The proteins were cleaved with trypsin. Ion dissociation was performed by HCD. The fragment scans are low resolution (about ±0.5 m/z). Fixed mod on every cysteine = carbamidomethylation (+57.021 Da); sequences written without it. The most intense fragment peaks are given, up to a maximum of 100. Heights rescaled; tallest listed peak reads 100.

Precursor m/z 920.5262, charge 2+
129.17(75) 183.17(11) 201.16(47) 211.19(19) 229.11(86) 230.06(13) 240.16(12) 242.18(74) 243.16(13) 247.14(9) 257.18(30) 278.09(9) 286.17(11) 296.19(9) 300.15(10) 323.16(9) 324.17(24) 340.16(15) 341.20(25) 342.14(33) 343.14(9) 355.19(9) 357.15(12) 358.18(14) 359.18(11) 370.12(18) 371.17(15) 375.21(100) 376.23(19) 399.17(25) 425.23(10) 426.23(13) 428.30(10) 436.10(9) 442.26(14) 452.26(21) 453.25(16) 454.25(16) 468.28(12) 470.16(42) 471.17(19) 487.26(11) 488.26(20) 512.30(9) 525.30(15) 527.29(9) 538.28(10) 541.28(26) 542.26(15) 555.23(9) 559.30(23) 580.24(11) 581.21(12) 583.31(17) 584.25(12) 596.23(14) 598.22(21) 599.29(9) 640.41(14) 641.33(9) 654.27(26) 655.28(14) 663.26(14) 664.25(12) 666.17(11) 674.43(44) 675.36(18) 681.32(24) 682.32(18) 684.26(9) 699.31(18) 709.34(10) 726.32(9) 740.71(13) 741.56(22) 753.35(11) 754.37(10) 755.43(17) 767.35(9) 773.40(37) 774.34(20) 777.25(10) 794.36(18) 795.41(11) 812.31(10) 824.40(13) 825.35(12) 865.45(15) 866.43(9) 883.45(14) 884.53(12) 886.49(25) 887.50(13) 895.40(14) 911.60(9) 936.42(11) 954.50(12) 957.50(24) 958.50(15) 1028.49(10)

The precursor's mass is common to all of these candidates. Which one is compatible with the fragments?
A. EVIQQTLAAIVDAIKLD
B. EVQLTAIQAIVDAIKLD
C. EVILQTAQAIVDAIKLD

The peptide is EVIQQTLAAIVDAIKLD (A).

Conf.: 99%
Fragment ions: a2 at 201.16; b2 at 229.11; y2 at 247.14; b3-H2O at 324.17; b3 at 342.14; y3-H2O at 357.15; y3-NH3 at 358.18; y3 at 375.21; y3 isotope at 376.23; a4 at 442.26; b4-H2O at 452.26; b4 at 470.16; y4 at 488.26; y5-H2O at 541.28; y5 at 559.30; b5-H2O at 580.24; b5-NH3 at 581.21; b5 at 598.22; b5 isotope at 599.29; y6 at 674.43; y6 isotope at 675.36; b6-H2O at 681.32; b6 at 699.31; y7-H2O at 755.43; y7 at 773.40; y7 isotope at 774.34; b7-H2O at 794.36; b7 at 812.31; b8-H2O at 865.45; b8 at 883.45; y8 at 886.49; y8 isotope at 887.50; p-H2O^2 at 911.60; b9 at 954.50; y9 at 957.50; y9 isotope at 958.50; y10 at 1028.49